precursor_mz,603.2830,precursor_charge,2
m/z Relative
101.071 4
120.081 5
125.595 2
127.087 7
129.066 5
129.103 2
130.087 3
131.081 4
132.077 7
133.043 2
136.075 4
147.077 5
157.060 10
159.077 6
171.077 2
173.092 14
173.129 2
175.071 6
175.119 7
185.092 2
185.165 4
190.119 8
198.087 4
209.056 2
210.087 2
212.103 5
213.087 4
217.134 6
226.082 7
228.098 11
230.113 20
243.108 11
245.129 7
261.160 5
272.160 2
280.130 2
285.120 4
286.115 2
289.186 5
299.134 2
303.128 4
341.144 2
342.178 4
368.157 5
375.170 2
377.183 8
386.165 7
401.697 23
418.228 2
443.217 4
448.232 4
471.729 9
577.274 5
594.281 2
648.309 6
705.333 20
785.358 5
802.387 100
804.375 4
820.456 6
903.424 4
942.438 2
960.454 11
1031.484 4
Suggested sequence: SSAGTPGAEC[Carbamidomethyl]LR, 99%
PTMs: carbamidomethylation on C10
Calculated monoisotopic mass: 1204.5506 Da
Protein match: Mucin-5B (MUC5B, Q9HC84)
Location: 806-817
Protein's organism: Homo sapiens
Order not shown by the fragments: C10-L11
Peak annotations: y1 (175.119); y3 (448.232); y4 (577.274); y5 (648.309); y6 (705.333); y7 (802.387); y7++ (401.697); y8 (903.424); y9 (960.454); y10 (1031.484); b2 (175.071); b4 (303.128); y7-NH3 (785.358); y8-H2O++ (443.217); y9-H2O (942.438); y9-H2O++ (471.729); b2-H2O (157.060); b3-H2O (228.098); b4-H2O (285.120); b5-H2O (386.165); a2 (147.077); precursor-H2O++ (594.281); internal AG-CO (101.071); internal AG (129.066); internal SA-CO (131.081); internal SA (159.077); internal AGT-H2O (212.103); internal AGT (230.113); immonium C(cam) (133.043)

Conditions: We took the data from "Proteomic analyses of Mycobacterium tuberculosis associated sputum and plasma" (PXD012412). The study's record names Mycobacterium tuberculosis and Homo sapiens. Protein cleavage by trypsin. Fragmentation: HCD; instrument: Q Exactive.